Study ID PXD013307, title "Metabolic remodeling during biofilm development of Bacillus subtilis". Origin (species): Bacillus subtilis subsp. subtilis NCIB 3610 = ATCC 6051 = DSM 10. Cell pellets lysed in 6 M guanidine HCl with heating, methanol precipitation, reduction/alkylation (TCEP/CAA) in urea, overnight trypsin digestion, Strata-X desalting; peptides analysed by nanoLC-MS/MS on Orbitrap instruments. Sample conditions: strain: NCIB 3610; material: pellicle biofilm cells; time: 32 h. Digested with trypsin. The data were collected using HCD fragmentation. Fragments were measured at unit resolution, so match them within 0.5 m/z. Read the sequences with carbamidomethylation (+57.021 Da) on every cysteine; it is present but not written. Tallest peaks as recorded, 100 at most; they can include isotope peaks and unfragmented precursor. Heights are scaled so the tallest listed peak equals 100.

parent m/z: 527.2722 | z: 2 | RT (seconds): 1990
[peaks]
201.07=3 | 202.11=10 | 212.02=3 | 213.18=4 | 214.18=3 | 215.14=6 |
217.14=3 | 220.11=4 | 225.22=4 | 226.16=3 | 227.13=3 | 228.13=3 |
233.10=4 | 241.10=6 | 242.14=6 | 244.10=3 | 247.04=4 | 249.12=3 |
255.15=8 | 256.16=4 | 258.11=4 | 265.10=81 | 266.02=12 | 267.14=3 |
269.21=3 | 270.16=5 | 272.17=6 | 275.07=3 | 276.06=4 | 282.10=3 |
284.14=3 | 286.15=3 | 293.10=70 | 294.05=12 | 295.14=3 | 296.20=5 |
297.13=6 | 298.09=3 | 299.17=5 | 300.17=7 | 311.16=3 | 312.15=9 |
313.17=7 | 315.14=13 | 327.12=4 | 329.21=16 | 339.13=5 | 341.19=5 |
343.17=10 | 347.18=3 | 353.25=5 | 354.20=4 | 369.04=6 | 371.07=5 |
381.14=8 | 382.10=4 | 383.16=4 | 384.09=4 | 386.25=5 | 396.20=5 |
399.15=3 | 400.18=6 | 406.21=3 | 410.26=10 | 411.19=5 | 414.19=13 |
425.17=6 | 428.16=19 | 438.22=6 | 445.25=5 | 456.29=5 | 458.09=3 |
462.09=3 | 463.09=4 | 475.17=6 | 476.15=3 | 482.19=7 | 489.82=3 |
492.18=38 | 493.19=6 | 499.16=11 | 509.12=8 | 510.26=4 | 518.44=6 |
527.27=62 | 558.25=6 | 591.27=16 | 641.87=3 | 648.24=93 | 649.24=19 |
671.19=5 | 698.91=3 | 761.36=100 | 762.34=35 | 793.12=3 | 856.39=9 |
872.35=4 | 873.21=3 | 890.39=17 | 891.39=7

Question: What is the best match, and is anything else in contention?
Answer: YEIGVYGPR
Confidence: 99%

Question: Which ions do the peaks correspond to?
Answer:
* 255.15 = y2-17
* 265.10 = a2
* 272.17 = y2
* 275.07 = b2-18
* 293.10 = b2
* 311.16 = y3-18
* 312.15 = y3-17
* 329.21 = y3
* 406.21 = b3
* 463.09 = b4
* 475.17 = y4-17
* 492.18 = y4
* 493.19 = y4 M+1
* 591.27 = y5
* 648.24 = y6
* 649.24 = y6 M+1
* 761.36 = y7
* 762.34 = y7 M+1
* 890.39 = y8
* 891.39 = y8 M+1